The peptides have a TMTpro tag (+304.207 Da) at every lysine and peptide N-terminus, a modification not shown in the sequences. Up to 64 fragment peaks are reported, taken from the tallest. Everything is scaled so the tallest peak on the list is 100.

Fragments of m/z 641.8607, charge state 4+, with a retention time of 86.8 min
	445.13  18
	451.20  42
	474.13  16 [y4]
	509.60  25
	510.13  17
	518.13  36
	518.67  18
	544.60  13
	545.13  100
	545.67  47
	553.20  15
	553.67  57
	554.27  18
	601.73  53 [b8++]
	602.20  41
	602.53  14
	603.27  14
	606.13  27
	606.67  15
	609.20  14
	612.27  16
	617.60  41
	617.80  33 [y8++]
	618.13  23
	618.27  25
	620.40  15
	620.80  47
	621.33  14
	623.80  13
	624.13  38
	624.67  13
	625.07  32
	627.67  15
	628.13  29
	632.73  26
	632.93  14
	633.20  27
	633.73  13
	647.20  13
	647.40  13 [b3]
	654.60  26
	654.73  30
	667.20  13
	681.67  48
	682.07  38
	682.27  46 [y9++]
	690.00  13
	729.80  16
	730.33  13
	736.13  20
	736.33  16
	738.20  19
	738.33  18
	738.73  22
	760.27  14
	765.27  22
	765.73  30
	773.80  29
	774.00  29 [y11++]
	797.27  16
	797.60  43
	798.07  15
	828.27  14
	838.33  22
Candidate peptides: {"LNDLEEALQQAKEDLAR": "very strong"}
PTMs: only the fixed ones
Formula: C98[13C]14H188N26[15N]4O37
Precursor mass error: +1.3 ppm
Share of listed intensity explained: 12%
Bond coverage: 5 of 16
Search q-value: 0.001

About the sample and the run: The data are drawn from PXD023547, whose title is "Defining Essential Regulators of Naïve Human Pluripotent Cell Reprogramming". This one is from Homo sapiens. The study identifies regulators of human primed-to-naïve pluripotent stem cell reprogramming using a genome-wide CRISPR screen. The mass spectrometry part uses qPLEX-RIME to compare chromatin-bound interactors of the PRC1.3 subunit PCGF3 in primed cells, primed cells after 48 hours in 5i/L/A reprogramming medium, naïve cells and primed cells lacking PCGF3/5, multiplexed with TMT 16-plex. The sample: material: pluripotent stem cell chromatin; extract: anti-PCGF3+5 chromatin immunoprecipitation (RIME). For digestion, trypsin was used. Spectra were acquired by CID fragmentation; the instrument was Orbitrap Fusion Lumos. Fragment masses are of low resolution, good to about 0.5 m/z.